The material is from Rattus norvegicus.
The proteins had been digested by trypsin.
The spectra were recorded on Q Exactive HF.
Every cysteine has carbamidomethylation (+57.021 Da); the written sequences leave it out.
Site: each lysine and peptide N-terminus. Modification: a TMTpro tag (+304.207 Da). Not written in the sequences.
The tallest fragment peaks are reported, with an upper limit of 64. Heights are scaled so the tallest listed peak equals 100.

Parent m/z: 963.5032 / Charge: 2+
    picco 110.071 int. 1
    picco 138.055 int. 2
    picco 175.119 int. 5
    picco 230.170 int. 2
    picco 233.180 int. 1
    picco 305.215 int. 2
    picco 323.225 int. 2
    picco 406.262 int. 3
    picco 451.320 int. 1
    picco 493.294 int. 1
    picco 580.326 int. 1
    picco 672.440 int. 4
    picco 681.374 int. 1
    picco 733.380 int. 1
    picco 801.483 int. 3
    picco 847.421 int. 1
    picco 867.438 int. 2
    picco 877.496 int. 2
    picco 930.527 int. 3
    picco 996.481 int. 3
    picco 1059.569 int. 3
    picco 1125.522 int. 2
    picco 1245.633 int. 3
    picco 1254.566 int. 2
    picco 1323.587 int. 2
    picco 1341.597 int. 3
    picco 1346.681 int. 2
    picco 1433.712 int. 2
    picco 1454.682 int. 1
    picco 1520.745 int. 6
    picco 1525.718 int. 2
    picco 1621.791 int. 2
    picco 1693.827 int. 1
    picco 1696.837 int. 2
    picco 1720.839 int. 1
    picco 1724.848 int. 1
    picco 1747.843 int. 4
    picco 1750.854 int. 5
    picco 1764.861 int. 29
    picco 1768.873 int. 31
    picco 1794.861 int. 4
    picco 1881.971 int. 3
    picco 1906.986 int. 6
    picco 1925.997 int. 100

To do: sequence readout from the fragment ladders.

Precursor m/z 963.5032 at 2+ works out to 1924.992 Da neutral mass.

From the C-terminus, the y series, with water plus one proton (19.018) as its origin:
y1 175.119: +156.101 = R
y 672.440: +497.321 = a gap, not read here
y 801.483: +129.043 = E
y 930.527: +129.044 = E
y 1059.569: +129.042 = E
y 1245.633: +186.064 = a gap that could be W, or A + D, or E + G
y 1346.681: +101.048 = T
y 1433.712: +87.031 = S
y 1520.745: +87.033 = S
From the end of the y ladder to the whole peptide (MH+): 405.25 = T with the terminal +304.21

b ions in order from the N-terminus, measured from a proton (1.007):
b1 406.262: +405.255 = T with the terminal +304.21
b2 493.294: +87.032 = S
b3 580.326: +87.032 = S
b4 681.374: +101.048 = T
b 867.438: +186.064 = a gap that could be W, or A + D, or E + G
b 996.481: +129.043 = E
b 1125.522: +129.041 = E
b 1254.566: +129.044 = E
b 1341.597: +87.031 = S
b 1454.682: +113.085 = L/I
b 1525.718: +71.036 = A
Difference between MH+ less water and the last b ion: 382.27 = a gap, not read here

The complement of y 175.119 lies 226.17 from b 1525.718: perhaps L/I + L/I

Partial sequence: TSST(186.064 Da)EEESLA(226.17 Da)R. L is written for L/I.

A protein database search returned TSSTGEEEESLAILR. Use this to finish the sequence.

GE accounts for the 186.064 gap (calc. 186.064).
IL accounts for the 226.17 gap (calc. 226.168).
The whole peptide comes to 1924.991 Da, against 1924.992 measured.

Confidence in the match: confident
Fragment assignments: y_1 at 175.119; y_6 at 672.440; y_7 at 801.483; y_8 at 930.527; y_9 at 1059.569; y_11 at 1245.633; y_12 at 1346.681; y_13 at 1433.712; y_14 at 1520.745; b_1 at 406.262; b_2 at 493.294; b_3 at 580.326; b_4 at 681.374; b_6 at 867.438; b_7 at 996.481; b_8 at 1125.522; b_9 at 1254.566; b_10 at 1341.597; b_11 at 1454.682; b_12 at 1525.718; b_10-H2O at 1323.587; p at 1925.997; tag ion at 305.215